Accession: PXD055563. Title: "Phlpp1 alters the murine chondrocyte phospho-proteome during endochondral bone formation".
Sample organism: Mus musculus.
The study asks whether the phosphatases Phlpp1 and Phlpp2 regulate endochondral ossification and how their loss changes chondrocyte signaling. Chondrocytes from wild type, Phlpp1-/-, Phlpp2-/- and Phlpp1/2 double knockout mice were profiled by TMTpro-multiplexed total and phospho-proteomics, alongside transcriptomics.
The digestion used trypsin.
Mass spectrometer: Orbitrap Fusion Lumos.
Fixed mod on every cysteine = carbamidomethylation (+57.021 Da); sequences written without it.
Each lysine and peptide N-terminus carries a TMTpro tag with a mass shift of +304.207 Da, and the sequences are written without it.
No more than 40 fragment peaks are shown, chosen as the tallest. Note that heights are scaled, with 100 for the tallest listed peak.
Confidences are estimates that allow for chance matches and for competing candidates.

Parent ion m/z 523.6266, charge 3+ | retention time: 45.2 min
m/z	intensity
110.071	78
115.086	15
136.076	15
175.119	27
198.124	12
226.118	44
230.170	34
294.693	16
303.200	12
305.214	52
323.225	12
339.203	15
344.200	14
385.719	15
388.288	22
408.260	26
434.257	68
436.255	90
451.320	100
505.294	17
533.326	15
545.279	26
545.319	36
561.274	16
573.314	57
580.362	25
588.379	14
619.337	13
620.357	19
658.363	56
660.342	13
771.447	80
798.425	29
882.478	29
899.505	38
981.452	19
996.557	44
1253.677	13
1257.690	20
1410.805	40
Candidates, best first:
* MHPQIIQQNR (prob. 99%)
Molecular formula: C61[13C]7H114N20[15N]2O18S; Calculated monoisotopic mass: 1567.8578 Da; Share of listed intensity explained: 57%; Bond coverage: 7 of 9; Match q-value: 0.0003; Source protein: RNA exonuclease 4 (Rexo4, Q6PAQ4); Taxon: Mus musculus; Measured neutral mass: 1567.858 Da; Residues the ladder does not order: Q7-N9
Ions assigned:
immonium H 110.071
y1 175.119
internal PQ-CO 198.124
internal PQ 226.118
intact tag 305.214
internal PQI 339.203
a1 408.260
b1 436.255
y4 545.279
a2 545.319
b2 573.314
y5 658.363
y6 771.447
b4 798.425
y7-NH3 882.478
y7 899.505
y8 996.557